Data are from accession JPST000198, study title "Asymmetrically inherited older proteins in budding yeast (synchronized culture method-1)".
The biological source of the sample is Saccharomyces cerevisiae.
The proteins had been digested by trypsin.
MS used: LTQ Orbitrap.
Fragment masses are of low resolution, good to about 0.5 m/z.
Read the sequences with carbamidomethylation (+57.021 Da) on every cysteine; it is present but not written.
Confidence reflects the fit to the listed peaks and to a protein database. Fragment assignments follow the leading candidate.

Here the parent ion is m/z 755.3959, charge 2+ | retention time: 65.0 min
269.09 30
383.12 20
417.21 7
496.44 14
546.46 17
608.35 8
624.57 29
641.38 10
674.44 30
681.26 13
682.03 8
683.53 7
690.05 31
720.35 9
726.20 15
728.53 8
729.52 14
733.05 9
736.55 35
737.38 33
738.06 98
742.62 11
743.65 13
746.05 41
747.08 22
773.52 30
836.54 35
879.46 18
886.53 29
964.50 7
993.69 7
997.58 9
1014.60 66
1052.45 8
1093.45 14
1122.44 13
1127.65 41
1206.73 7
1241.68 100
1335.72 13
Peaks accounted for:
417.21 y3 +IER
546.46 y4 +E
674.44 y5 +Q
773.52 y6 +V
886.53 y7 +L
1014.60 y8 +Q
1127.65 y9 +I
1241.68 y10 +N
690.05 y11++ +H
269.09 b2 +MH
383.12 b3 +N
496.44 b4 +I
624.57 b5 +Q
836.54 b7 +LV
964.50 b8 +Q
1093.45 b9 +E
1206.73 b10 +I
1335.72 b11 +E
997.58 y8-NH3
720.35 b6-NH3
746.05 p-H2O++
Call: MHNIQLVQEIER
Reliability: 0.99
Also possible: n/a
Mods: none
Monoisotopic mass: 1508.7769 Da
Precursor mass error: +0.2 ppm
Matched intensity: 62%
Bond coverage: 11 of 11
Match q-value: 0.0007
Source protein: GTP cyclohydrolase 1 (FOL2, P51601)
Species: Saccharomyces cerevisiae